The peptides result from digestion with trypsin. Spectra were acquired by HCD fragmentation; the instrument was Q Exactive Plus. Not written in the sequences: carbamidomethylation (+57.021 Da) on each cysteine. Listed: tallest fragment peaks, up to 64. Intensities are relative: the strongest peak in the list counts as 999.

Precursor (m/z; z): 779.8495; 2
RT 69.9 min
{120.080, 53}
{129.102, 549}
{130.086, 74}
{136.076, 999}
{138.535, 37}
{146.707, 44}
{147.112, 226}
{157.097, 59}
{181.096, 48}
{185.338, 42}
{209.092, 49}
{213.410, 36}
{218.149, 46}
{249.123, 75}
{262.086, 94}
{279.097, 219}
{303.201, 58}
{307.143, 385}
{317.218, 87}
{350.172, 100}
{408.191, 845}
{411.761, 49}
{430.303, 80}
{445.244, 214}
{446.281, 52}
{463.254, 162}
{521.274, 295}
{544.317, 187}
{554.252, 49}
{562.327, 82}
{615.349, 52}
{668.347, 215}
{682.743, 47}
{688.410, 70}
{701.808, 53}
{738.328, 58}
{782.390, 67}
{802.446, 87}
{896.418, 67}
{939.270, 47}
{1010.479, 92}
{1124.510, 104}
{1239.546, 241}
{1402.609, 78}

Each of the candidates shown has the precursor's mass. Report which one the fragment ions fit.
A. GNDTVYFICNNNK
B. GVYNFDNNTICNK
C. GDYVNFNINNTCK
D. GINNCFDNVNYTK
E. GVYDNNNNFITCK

E, i.e. GVYDNNNNFITCK. The counts of b and y ions that match are 1 for A, 5 for B, 5 for C, 1 for D and 13 for E.

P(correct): 99%
Peaks accounted for: 120.080 (immonium F), 129.102 (a2), 130.086 (y1-NH3), 136.076 (immonium Y), 147.112 (y1), 157.097 (b2), 262.086 (internal TC), 279.097 (internal YD), 307.143 (y2), 408.191 (y3), 521.274 (y4), 554.252 (y9-NH3²⁺), 668.347 (y5), 701.808 (y11²⁺), 782.390 (y6), 896.418 (y7), 1010.479 (y8), 1124.510 (y9), 1239.546 (y10), 1402.609 (y11)